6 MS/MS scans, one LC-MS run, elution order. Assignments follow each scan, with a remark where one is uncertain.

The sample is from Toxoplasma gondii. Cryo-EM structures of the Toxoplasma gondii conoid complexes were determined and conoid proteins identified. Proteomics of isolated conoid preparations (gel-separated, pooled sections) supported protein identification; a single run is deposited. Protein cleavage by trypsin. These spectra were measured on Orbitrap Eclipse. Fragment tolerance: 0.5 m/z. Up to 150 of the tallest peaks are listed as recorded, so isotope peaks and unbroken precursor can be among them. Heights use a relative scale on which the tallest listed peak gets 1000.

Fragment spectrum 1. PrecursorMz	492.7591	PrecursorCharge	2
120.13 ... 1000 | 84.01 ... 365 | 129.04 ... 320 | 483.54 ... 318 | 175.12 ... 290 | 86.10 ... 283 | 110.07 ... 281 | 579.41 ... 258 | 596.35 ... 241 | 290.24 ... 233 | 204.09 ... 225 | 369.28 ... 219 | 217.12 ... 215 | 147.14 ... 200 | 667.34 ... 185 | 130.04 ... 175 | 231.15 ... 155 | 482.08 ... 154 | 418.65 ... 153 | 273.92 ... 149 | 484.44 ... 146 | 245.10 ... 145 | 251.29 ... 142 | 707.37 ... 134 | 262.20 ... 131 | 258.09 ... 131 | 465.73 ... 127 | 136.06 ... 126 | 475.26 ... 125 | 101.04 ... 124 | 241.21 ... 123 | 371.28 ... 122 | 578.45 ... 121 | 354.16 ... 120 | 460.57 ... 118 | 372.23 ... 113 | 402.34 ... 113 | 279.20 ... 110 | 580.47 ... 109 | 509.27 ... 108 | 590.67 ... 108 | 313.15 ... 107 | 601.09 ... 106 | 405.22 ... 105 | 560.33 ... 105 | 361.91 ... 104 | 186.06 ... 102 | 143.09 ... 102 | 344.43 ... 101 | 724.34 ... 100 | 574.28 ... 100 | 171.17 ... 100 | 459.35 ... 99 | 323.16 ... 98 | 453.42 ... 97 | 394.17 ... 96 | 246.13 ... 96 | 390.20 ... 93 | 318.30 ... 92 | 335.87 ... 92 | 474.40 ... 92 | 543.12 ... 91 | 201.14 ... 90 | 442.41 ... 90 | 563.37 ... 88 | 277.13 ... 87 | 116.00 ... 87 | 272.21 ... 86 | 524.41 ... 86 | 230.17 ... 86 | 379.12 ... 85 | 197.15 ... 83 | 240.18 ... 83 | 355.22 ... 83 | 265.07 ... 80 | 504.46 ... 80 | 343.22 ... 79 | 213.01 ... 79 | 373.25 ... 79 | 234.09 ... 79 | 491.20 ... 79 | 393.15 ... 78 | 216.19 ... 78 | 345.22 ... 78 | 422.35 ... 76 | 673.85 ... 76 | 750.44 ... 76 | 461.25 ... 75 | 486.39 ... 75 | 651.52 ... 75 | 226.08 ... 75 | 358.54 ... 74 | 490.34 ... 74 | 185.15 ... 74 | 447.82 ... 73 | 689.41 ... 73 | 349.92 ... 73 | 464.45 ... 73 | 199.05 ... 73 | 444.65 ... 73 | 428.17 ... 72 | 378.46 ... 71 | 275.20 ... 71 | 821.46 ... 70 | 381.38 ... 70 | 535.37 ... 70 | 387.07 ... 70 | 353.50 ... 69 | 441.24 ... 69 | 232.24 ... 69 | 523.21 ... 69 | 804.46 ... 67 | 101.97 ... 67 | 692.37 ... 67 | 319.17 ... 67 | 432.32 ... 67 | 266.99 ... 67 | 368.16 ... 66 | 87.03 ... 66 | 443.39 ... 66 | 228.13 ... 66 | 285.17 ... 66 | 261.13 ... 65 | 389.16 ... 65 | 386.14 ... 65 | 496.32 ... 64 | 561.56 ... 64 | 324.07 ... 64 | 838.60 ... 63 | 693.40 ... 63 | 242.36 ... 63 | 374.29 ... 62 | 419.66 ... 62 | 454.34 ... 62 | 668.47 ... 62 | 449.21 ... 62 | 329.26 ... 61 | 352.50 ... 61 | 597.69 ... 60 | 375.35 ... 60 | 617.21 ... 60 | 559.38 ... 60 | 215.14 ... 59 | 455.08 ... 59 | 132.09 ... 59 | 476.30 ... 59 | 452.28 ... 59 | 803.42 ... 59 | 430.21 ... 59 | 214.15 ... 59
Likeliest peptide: DTHLLSGGGK, 85%
Formula: C41H69N13O15
Precursor error: +0.0 ppm
Organism: Toxoplasma gondii
Marked peaks: y1 147.14 | y2 204.09 | y3 261.13 | y4 318.30 | y5 405.22 | b2 217.12 | b3 354.16 | b6 667.34 | b7 724.34 | y1-H2O 129.04 | y8-H2O 750.44 | b2-H2O 199.05 | b4-H2O 449.21 | prec-H2O^2 483.54 | immonium L/I 86.10 | immonium H 110.07 | b6+i 668.47

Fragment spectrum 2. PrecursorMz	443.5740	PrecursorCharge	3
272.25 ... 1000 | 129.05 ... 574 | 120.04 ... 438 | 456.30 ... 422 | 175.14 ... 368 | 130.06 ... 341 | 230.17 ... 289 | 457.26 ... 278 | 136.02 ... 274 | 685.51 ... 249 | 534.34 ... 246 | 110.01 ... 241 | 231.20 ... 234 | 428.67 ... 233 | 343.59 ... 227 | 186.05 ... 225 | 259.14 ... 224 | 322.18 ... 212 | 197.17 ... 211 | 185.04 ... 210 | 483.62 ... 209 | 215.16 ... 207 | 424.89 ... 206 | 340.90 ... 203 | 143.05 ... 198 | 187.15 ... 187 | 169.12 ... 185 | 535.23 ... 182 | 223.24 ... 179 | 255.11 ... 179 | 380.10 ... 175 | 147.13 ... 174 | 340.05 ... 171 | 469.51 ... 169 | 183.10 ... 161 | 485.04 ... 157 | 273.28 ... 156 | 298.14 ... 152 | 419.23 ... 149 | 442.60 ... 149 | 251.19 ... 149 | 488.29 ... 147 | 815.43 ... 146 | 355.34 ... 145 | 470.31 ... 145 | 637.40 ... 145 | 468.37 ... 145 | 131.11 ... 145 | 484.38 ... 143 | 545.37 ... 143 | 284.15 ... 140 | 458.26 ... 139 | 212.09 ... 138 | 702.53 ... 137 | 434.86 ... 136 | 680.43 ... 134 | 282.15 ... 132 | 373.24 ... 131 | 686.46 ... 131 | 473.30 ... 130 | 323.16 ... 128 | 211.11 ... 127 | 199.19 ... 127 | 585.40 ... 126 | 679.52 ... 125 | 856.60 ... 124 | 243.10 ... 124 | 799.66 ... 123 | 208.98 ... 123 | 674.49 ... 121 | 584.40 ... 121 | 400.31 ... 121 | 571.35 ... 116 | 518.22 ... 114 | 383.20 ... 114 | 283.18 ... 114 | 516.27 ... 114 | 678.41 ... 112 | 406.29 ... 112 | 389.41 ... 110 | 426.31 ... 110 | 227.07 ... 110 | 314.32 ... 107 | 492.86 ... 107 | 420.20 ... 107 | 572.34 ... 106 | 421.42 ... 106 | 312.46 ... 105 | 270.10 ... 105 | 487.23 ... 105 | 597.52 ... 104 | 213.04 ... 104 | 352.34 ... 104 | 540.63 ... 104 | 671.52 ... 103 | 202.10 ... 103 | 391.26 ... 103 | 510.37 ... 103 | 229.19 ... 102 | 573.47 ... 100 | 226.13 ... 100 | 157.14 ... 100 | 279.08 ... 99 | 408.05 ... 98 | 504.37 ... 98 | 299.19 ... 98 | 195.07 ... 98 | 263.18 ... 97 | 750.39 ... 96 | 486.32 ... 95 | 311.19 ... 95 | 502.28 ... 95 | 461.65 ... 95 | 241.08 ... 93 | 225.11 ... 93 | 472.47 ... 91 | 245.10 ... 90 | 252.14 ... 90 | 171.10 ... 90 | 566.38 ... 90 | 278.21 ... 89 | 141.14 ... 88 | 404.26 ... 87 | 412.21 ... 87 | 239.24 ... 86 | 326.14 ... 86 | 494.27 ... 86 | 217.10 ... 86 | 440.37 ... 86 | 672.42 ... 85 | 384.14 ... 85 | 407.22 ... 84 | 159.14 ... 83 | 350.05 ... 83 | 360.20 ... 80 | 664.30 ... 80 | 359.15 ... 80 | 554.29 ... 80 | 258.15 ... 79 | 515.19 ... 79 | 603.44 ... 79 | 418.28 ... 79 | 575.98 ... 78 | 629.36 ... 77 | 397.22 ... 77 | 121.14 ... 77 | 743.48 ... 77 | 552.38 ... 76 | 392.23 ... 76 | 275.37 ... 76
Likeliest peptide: unknown

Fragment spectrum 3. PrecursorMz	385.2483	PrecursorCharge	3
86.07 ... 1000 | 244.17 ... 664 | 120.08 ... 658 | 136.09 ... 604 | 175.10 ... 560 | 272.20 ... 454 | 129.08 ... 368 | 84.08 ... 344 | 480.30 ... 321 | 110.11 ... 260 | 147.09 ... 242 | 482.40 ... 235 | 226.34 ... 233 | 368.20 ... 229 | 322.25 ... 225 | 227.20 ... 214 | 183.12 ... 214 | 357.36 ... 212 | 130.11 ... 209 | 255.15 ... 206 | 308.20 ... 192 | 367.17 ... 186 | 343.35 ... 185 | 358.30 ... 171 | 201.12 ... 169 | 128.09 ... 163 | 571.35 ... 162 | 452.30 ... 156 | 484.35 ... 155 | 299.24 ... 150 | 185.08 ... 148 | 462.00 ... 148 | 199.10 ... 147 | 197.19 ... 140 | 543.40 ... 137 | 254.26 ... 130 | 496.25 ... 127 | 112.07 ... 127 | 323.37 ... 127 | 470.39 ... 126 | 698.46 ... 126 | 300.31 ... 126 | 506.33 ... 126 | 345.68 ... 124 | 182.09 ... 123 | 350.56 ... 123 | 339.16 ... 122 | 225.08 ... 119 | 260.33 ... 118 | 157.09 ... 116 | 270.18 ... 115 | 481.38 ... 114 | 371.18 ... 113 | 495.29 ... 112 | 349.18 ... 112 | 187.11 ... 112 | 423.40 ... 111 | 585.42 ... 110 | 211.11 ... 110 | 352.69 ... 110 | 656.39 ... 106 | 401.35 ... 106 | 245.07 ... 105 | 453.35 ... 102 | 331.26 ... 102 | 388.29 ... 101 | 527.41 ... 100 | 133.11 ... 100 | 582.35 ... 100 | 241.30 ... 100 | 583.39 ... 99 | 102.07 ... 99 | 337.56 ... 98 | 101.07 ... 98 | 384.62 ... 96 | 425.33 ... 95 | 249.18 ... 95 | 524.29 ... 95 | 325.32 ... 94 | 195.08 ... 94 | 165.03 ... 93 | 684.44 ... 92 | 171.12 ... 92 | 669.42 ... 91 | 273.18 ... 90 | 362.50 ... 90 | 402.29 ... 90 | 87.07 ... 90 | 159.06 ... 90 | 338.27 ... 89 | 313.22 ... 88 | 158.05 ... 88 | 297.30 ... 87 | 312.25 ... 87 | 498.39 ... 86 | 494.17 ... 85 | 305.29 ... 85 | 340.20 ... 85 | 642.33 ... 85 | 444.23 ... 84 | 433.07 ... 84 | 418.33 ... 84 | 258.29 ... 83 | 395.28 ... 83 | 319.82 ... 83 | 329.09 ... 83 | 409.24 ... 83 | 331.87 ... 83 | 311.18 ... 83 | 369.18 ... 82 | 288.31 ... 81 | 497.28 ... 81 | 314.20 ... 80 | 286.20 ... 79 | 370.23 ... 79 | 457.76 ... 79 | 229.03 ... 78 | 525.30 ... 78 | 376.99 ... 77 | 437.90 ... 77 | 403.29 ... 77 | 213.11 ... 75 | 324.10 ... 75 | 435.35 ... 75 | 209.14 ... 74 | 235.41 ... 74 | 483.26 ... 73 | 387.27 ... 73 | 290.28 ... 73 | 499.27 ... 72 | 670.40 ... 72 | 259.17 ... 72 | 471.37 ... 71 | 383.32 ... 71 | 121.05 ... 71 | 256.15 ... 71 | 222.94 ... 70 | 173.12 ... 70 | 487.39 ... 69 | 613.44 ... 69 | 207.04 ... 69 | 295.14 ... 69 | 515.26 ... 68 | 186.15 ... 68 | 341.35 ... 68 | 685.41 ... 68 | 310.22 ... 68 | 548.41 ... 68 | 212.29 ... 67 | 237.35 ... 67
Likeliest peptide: VDRVTLILPK, 99%
Formula: C53H96N14O14
Precursor error: +0.0 ppm
Organism: Toxoplasma gondii
Marked peaks: y1 147.09 | y2 244.17 | y3 357.36 | b3 371.18 | b5 571.35 | b5^2 286.20 | y1-H2O 129.08 | y6 or b6 684.44 | immonium L/I 86.07

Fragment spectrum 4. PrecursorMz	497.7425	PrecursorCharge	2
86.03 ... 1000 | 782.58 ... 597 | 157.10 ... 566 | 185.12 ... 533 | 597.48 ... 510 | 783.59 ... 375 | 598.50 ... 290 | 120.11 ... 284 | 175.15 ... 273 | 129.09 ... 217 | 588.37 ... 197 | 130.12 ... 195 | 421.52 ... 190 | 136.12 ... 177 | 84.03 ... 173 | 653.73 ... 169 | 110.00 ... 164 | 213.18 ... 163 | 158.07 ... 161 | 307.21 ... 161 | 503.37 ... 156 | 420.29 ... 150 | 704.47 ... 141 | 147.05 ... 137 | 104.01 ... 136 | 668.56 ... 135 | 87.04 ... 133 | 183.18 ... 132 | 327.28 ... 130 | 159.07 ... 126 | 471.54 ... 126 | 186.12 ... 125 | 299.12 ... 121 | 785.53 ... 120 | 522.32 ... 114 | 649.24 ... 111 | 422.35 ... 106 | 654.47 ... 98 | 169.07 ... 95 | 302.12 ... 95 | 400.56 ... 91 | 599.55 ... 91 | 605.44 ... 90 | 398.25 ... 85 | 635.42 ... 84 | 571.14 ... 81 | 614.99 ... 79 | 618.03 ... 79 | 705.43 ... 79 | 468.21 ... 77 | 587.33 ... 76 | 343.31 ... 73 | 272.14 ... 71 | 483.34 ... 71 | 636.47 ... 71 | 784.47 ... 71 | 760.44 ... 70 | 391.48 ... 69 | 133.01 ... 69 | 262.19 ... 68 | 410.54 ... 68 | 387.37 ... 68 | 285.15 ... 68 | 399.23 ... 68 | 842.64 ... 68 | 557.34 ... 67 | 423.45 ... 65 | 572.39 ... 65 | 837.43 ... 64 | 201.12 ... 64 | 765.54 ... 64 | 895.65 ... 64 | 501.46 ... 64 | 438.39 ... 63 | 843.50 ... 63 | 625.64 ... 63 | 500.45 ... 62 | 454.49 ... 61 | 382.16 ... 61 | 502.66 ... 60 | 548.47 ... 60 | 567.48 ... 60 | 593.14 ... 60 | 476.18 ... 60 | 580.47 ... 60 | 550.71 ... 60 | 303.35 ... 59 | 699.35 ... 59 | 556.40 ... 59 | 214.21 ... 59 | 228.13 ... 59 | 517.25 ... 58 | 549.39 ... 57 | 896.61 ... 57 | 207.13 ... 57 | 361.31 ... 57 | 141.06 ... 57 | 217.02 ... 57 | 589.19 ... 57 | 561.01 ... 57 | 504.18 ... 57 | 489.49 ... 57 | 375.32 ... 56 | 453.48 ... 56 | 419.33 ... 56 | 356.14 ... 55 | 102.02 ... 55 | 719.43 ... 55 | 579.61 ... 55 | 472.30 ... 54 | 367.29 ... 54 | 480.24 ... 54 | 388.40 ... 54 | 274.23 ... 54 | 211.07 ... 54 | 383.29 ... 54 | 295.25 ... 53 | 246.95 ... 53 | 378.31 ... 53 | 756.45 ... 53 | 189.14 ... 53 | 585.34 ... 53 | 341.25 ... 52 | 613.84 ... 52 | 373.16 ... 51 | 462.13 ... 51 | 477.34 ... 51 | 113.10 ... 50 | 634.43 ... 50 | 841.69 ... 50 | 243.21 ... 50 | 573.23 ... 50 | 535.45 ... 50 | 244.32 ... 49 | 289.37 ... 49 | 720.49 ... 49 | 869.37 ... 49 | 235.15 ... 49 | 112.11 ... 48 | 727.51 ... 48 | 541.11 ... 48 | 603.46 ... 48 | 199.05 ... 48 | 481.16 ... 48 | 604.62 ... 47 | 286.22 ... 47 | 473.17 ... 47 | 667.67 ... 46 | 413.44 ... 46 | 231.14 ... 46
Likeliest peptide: not identified

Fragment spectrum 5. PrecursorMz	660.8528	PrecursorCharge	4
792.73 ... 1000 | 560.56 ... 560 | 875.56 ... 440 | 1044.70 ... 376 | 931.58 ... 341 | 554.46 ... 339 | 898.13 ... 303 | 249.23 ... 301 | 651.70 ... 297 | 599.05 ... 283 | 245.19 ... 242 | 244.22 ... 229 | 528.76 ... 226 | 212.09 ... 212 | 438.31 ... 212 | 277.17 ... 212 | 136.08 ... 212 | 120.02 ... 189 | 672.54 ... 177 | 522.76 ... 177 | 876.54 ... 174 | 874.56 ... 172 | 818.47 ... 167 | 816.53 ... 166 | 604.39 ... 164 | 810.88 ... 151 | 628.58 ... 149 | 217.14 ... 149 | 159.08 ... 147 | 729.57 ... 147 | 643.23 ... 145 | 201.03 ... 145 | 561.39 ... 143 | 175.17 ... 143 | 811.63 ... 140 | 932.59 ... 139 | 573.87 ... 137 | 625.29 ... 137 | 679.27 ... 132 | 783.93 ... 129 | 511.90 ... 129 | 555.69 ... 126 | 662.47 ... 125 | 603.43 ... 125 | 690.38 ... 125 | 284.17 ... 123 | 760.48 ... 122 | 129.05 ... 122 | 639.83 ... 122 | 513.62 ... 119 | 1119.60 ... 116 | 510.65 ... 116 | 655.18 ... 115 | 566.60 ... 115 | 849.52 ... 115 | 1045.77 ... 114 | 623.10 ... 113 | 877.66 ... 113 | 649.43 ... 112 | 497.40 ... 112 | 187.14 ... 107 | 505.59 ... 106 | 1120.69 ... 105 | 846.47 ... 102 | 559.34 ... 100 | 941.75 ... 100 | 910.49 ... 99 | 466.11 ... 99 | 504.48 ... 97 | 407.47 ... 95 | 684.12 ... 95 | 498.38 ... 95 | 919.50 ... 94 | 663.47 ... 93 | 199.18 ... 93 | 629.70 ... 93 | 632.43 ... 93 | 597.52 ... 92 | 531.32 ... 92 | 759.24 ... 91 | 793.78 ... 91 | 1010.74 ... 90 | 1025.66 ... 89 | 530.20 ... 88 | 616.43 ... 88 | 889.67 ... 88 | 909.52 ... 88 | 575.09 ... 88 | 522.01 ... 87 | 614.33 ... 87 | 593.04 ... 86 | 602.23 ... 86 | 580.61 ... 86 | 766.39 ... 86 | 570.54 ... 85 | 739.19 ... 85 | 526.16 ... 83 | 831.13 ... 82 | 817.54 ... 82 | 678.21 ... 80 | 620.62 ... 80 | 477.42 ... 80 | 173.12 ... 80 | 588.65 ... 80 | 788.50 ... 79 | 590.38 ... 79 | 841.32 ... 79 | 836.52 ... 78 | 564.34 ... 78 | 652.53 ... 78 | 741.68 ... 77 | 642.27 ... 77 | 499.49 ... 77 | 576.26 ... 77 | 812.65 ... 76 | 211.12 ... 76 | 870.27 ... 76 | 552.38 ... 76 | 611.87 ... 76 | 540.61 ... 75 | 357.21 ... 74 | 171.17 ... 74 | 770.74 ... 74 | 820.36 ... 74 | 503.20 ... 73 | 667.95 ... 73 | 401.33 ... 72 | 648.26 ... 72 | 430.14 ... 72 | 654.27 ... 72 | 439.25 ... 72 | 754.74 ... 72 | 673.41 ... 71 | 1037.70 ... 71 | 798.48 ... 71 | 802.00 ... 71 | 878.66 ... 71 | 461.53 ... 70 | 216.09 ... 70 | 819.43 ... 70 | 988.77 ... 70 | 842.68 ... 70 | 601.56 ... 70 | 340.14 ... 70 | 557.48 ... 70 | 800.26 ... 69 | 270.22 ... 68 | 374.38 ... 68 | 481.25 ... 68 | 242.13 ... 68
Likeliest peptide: none found

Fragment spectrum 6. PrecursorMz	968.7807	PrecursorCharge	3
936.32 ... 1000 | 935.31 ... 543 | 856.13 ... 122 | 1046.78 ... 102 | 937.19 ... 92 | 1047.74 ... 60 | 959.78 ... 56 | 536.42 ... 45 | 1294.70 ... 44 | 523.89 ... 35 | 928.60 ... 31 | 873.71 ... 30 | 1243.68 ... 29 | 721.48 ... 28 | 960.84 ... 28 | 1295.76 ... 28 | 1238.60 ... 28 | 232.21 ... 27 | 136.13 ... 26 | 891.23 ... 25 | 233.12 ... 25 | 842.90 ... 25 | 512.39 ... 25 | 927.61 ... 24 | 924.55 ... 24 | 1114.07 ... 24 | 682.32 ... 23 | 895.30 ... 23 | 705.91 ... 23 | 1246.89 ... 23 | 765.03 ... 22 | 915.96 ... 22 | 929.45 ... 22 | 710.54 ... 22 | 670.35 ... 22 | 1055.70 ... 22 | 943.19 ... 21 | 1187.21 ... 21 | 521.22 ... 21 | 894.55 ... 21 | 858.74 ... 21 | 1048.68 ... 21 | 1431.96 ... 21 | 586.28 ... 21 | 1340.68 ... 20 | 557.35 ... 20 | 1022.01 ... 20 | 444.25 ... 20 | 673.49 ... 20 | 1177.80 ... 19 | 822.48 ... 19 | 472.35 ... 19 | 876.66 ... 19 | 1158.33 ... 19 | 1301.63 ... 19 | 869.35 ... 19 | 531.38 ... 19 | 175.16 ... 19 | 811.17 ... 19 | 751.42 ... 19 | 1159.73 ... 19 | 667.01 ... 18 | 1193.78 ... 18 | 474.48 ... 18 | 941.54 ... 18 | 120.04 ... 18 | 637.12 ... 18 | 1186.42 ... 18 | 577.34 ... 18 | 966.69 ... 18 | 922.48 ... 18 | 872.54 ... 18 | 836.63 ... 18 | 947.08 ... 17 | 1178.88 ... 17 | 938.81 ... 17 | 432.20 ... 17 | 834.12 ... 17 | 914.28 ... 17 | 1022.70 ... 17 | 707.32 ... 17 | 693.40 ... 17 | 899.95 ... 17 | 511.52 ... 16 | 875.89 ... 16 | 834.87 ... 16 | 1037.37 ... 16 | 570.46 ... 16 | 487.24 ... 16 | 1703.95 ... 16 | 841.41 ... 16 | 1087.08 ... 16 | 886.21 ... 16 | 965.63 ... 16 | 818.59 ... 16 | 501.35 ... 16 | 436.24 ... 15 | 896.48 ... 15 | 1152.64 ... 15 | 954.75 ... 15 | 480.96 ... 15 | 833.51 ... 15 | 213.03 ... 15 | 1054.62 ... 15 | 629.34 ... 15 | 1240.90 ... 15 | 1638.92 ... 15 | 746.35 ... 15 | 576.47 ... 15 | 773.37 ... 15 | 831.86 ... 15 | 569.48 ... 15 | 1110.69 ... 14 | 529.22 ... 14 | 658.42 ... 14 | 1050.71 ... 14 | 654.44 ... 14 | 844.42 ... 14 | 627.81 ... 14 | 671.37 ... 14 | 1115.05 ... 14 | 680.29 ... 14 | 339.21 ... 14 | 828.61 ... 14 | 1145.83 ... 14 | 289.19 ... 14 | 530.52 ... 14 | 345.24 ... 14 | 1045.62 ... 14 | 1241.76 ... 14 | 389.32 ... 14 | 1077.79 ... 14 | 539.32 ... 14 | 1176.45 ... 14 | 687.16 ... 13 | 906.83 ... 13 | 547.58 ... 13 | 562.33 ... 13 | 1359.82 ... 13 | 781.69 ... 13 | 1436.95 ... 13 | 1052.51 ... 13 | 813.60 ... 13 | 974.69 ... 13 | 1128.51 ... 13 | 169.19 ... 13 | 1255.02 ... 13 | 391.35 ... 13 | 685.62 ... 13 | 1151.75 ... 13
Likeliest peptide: unidentified